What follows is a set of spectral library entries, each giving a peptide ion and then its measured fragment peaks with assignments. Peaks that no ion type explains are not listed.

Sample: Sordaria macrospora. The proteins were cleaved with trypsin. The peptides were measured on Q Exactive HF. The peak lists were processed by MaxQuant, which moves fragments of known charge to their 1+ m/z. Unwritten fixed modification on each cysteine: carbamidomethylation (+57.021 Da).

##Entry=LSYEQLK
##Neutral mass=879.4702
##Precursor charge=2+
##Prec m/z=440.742
- 767.397 [205] "y6"
- 680.365 [159] "y5"
- 517.305 [51] "y4"
- 508.206 [39] "int. SYEQ"
- 499.283 [33] "y4-H2O"
- 421.173 [68] "int. YEQ"
- 388.256 [42] "y3"
- 380.148 [15] "int. SYE"
- 371.232 [42] "y3-NH3"
- 370.247 [40] "y3-H2O"
- 260.198 [56] "y2"
- 201.124 [128] "b2"
- 183.114 [33] "b2-H2O"
- 173.129 [212] "a2"
- 147.113 [112] "y1"
- 136.076 [275] "immonium Y"
- 130.087 [57] "y1-NH3"
- 129.103 [132] "y1-H2O"
- 102.056 [30] "immonium E"
- 101.071 [71] "immonium Q"
- 86.097 [1000] "immonium L/I"
- 84.081 [99] "immonium K-NH3"
- 84.045 [47] "immonium E-H2O"
Estimated confidence: 0.99

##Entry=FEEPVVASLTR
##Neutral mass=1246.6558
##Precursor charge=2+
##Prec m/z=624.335
- 971.558 [259] "y9"
- 842.511 [991] "y8"
- 646.392 [526] "y6"
- 547.322 [341] "y5"
- 476.282 [227] "y4"
- 277.119 [608] "b2"
- 249.124 [576] "a2"
- 175.120 [600] "y1"
- 120.081 [1000] "immonium F"
- 102.056 [190] "immonium E"
Estimated confidence: 0.99

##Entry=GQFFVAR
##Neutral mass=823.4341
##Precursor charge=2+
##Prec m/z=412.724
- 639.363 [1000] "y5"
- 492.294 [714] "y4"
- 394.211 [80] "int. FFV"
- 345.225 [545] "y3"
- 333.157 [53] "b3"
- 328.199 [98] "y3-NH3"
- 316.131 [52] "b3-NH3"
- 295.145 [169] "int. FF"
- 267.150 [159] "int. FF-CO"
- 246.157 [234] "y2"
- 229.130 [134] "y2-NH3"
- 186.088 [875] "b2"
- 175.119 [613] "y1"
- 171.113 [72] "int. VA"
- 169.061 [699] "b2-NH3"
- 158.093 [160] "a2"
- 143.118 [77] "int. VA-CO"
- 120.081 [469] "immonium F"
- 112.088 [55] "immonium R-NH3"
- 84.045 [141] "immonium Q-NH3"
- 72.082 [499] "immonium V"
Estimated confidence: 0.99

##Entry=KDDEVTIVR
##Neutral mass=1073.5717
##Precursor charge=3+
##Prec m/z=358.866
- 587.266 [49] "b5"
- 559.271 [46] "a5"
- 488.318 [469] "y4"
- 488.197 [162] "b4"
- 470.189 [55] "b4-H2O"
- 387.272 [382] "y3"
- 341.145 [46] "b3-H2O"
- 274.188 [417] "y2"
- 257.162 [108] "y2-NH3"
- 244.129 [119] "b2"
- 231.061 [37] "int. DD"
- 226.119 [52] "b2-H2O"
- 215.140 [85] "int. TI"
- 213.161 [74] "int. IV"
- 201.124 [47] "int. VT"
- 197.129 [40] "int. TI-H2O"
- 187.145 [178] "int. TI-CO"
- 185.165 [145] "int. IV-CO"
- 175.119 [1000] "y1"
- 173.129 [36] "int. VT-CO"
- 158.093 [92] "y1-NH3"
- 112.088 [41] "immonium R-NH3"
- 102.056 [55] "immonium E"
- 86.097 [632] "immonium L/I"
- 84.082 [332] "immonium K-NH3"
- 84.045 [77] "immonium E-H2O"
Estimated confidence: 0.99